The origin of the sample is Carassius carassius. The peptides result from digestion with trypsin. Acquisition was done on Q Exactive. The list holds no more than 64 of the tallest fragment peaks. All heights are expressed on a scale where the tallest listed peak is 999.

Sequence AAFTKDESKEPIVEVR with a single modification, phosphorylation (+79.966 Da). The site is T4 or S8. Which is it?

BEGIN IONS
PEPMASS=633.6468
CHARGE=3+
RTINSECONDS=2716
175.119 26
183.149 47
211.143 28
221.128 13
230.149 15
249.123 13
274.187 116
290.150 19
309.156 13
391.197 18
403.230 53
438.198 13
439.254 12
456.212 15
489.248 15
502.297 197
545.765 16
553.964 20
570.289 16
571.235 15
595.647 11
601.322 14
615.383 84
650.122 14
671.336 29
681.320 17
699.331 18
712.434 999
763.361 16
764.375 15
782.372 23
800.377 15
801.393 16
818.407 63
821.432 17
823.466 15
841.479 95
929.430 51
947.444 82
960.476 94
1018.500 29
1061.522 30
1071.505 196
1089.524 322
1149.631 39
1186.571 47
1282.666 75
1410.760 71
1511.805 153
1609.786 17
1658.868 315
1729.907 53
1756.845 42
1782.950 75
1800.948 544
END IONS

On the basis of b4 at 391.197 and b7 at 763.361, the site that fits is S8, not T4. AAFTKDES(+79.97)KEPIVEVR, with S8 as the site.

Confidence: 99%
Annotation:
175.119 → y1
183.149 → internal PI-CO
211.143 → internal PI
221.128 → internal FT-CO
230.149 → internal TK
249.123 → internal FT
274.187 → y2
290.150 → b3
391.197 → b4
403.230 → y3
439.254 → internal EPIV
502.297 → y4
615.383 → y5
712.434 → y6
763.361 → b7
823.466 → y7-H2O
841.479 → y7
960.476 → b9-H3PO4
1089.524 → b10-H3PO4
1186.571 → b11-H3PO4
1282.666 → y11-H3PO4
1410.760 → y12-H3PO4
1511.805 → y13-H3PO4
1609.786 → y13
1658.868 → y14-H3PO4
1729.907 → y15-H3PO4
1756.845 → y14